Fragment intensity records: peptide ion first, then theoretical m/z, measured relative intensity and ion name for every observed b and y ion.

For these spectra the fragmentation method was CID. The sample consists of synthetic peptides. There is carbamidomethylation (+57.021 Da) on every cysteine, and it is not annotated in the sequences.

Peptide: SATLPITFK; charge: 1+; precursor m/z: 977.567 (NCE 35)
294.181|6.00 [y2]
373.208|1.00 [b4]
395.229|17.00 [y3]
470.261|2.00 [b5]
508.313|2.00 [y4]
583.345|2.00 [b6]
605.366|100.00 [y5]
684.393|2.00 [b7]
718.450|11.00 [y6]
819.497|11.00 [y7]
831.461|4.00 [b8]

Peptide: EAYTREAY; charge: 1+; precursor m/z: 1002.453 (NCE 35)
465.198|3.00 [b4]
538.262|6.00 [y4]
621.299|30.00 [b5]
639.310|8.00 [y5]
750.342|27.00 [b6]
802.373|9.00 [y6]
821.379|32.01 [b7]
873.410|100.00 [y7]

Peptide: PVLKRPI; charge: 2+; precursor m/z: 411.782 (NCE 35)
132.102|5.00 [y1]
197.128|34.01 [b2]
229.155|5.00 [y2]
297.708|2.00 [b5^2+]
310.213|9.00 [b3]
313.721|8.00 [y5^2+]
346.234|7.00 [b6^2+]
363.255|23.00 [y6^2+]
385.256|11.00 [y3]
438.307|1.00 [b4]
513.351|29.00 [y4]
594.409|6.00 [b5]
626.435|100.00 [y5]
691.461|26.00 [b6]
725.503|8.00 [y6]

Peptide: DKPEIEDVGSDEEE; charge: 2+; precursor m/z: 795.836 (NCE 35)
277.103|2.00 [y2]
470.225|4.00 [b4]
521.173|1.00 [y4]
535.754|2.00 [b10^2+]
583.309|8.00 [b5]
593.267|1.00 [b11^2+]
608.205|3.00 [y5]
657.788|4.00 [b12^2+]
665.226|22.00 [y6]
712.351|27.00 [b6]
722.310|100.00 [b13^2+]
738.323|3.00 [y13^2+]
764.294|11.00 [y7]
827.378|7.00 [b7]
879.321|8.00 [y8]
926.447|31.01 [b8]
983.468|4.00 [b9]
1008.364|10.00 [y9]
1070.500|5.00 [b10]
1121.448|4.00 [y10]
1185.527|5.00 [b11]
1314.570|9.00 [b12]
1347.543|16.00 [y12]
1443.612|3.00 [b13]

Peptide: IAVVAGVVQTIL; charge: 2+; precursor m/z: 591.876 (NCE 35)
185.128|3.03 [b2]
245.186|39.39 [y2]
284.197|9.09 [b3]
346.234|3.03 [y3]
383.265|12.12 [b4]
454.302|12.12 [b5]
474.292|15.14 [y4]
511.324|15.14 [b6]
573.361|100.00 [y5]
610.392|87.87 [b7]
672.429|3.03 [y6]
709.461|18.18 [b8]
729.451|9.09 [y7]
800.488|18.18 [y8]
837.519|9.09 [b9]
899.556|9.09 [y9]
938.567|24.24 [b10]
1051.651|18.18 [b11]

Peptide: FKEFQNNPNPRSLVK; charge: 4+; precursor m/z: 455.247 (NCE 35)
147.113|3.61 [y1]
201.471|3.61 [y5^3+]
246.181|1.20 [y2]
276.171|8.44 [b2]
304.187|25.29 [y8^3+]
340.674|28.91 [b5^2+]
342.201|4.82 [y9^3+]
350.229|12.05 [y6^2+]
359.265|2.41 [y3]
380.216|12.05 [y10^3+]
397.695|21.69 [b6^2+]
405.213|8.44 [b3]
407.251|12.05 [y7^2+]
422.902|9.64 [y11^3+]
446.297|39.77 [y4]
455.777|2.41 [y8^2+]
471.925|6.02 [y12^3+]
487.241|2.41 [b12^3+]
503.243|10.85 [b8^2+]
512.799|37.35 [y9^2+]
514.939|8.44 [y13^3+]
524.935|3.61 [b13^3+]
552.282|22.89 [b4]
557.958|33.74 [b14^3+]
560.265|3.61 [b9^2+]
569.820|100.00 [y10^2+]
602.398|3.61 [y5]
608.791|7.23 [b10^2+]
633.849|8.44 [y11^2+]
680.340|8.44 [b5]
699.451|26.51 [y6]
786.900|3.61 [b13^2+]
794.383|6.02 [b6]
813.494|2.41 [y7]
908.426|1.20 [b7]

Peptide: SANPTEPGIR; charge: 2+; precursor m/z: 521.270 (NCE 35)
273.119|6.00 [b3]
385.214|7.00 [y7^2+]
442.277|100.00 [y4]
571.320|2.00 [y5]
600.262|15.00 [b6]
672.367|2.00 [y6]
769.420|54.00 [y7]
867.421|2.00 [b9]
883.463|3.00 [y8]

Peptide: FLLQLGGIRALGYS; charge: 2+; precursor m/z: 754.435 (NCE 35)
261.160|7.00 [b2]
269.113|5.00 [y2]
326.135|6.00 [y3]
374.244|7.00 [b3]
439.219|4.00 [y4]
499.811|2.00 [b9^2+]
502.302|10.00 [b4]
503.788|3.00 [y10^2+]
510.256|6.00 [y5]
535.329|13.00 [b10^2+]
567.817|2.00 [y11^2+]
591.872|7.00 [b11^2+]
615.386|23.00 [b5]
620.382|15.00 [b12^2+]
624.359|21.00 [y12^2+]
666.357|42.99 [y6]
672.408|10.00 [b6]
680.901|2.00 [y13^2+]
701.914|100.00 [b13^2+]
729.429|5.00 [b7]
779.441|8.00 [y7]
836.462|25.00 [y8]
842.513|18.01 [b8]
893.484|79.98 [y9]
998.615|18.99 [b9]
1006.568|31.01 [y10]
1069.652|16.00 [b10]
1134.627|14.00 [y11]
1182.736|50.00 [b11]
1239.757|15.00 [b12]
1247.711|7.00 [y12]

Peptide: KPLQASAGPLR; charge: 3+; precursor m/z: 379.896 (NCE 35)
175.119|6.67 [y1]
193.132|21.11 [y3^2+]
221.642|24.44 [y4^2+]
226.155|4.44 [b2]
234.152|4.44 [b4^2+]
257.161|25.56 [y5^2+]
269.671|10.00 [b5^2+]
288.203|5.55 [y2]
300.677|21.11 [y6^2+]
313.187|44.43 [b6^2+]
336.195|7.78 [y7^2+]
339.239|54.44 [b3]
348.706|51.12 [b7^2+]
385.256|43.33 [y3]
400.225|1.11 [y8^2+]
425.743|1.11 [b9^2+]
442.277|100.00 [y4]
456.767|8.89 [y9^2+]
467.298|7.78 [b4]
513.314|56.69 [y5]
538.335|17.77 [b5]
600.346|6.67 [y6]
625.367|17.77 [b6]
671.383|2.22 [y7]
696.404|7.78 [b7]
753.425|2.22 [b8]